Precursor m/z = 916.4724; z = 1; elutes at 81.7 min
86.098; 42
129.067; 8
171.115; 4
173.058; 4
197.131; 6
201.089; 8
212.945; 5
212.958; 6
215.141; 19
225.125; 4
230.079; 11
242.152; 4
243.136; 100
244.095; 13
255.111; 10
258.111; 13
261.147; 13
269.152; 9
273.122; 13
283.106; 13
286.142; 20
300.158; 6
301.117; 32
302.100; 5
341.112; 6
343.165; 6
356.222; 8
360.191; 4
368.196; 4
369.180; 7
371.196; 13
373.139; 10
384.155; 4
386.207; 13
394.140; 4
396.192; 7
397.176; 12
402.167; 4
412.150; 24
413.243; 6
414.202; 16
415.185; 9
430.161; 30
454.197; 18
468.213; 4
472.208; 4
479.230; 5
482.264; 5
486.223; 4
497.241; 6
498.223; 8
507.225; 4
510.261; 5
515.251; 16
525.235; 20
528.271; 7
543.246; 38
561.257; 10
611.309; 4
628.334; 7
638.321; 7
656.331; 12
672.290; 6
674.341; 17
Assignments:
y2: 261.147
y6: 561.257
y7: 674.341
b2: 243.136
b3: 356.222
b4: 413.243
b5: 528.271
b7: 656.331
y4-H2O: 371.196
y5-H2O: 486.223
y6-H2O: 543.246
b5-H2O: 510.261
b7-H2O: 638.321
a2: 215.141
a7: 628.334
internal GDG: 230.079
internal DGA: 244.095
internal GAE: 258.111
internal IGD: 286.142
internal EIG: 300.158
internal GDGA: 301.117
internal IGDG: 343.165
internal DGAE: 373.139
internal EIGD: 415.185
immonium L/I: 86.098
Candidate: IEIGDGAEL [0.95]
PTMs: none | Chemical formula: C39H65N9O16 | Mass error: +11.1 ppm | Bond coverage: 5 of 8

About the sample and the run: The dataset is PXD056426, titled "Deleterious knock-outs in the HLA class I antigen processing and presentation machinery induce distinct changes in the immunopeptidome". The specimen is from Homo sapiens. Take into account that no protease digestion was applied to these peptides. Tandem mass spectra were obtained on Q Exactive HF by means of HCD fragmentation.